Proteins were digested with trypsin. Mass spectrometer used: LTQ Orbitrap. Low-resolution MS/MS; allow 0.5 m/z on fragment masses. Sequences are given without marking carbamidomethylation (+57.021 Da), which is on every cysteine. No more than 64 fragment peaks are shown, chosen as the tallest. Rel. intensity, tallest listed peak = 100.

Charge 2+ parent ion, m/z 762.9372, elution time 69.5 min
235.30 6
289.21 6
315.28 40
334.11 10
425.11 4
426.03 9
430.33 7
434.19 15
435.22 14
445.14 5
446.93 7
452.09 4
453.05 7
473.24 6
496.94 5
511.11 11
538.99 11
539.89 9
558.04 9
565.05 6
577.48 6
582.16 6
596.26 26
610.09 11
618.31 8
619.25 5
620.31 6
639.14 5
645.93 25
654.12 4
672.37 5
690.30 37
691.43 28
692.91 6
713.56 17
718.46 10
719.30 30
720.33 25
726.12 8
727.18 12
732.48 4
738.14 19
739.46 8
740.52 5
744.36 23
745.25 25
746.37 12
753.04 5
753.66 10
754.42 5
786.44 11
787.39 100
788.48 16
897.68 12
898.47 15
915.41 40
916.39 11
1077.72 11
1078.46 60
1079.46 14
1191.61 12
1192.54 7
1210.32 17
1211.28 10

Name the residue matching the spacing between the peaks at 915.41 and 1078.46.
Delta = 163.05; match: tyrosine (Y) (residue mass 163.06).

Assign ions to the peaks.
787.39: y6+, 1078.46: y8+, 915.41: y7+, 315.28: y2+, 690.30: y5+, 596.26: y9++, 645.93: y10++, 738.14: b6+, 788.48: y6+ 13C, 898.47: y7-NH3+, 1079.46: y8+ 13C, 1191.61: y9+, 610.09: b5+, 916.39: y7+ 13C, 753.66: precursor-H2O++, 334.11: b3+, 430.33: y3+, 582.16: a5+

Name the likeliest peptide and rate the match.
YAVLYQPLFDK(+6)R(+6), 99%

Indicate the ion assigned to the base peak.
m/z 787.39 = y6+; the last 6 residues (PLFDKR), charge 1+.

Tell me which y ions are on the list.
y2, y3, y5, y6, y7, y8, y9 and y10.

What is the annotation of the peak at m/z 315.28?
You are looking at y2+ at m/z 315.28, which corresponds to the last 2 residues (KR), charge 1+.

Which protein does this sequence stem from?
Nucleosome assembly protein 1-like 1 (Nap1l1, P28656), residues 106 to 117.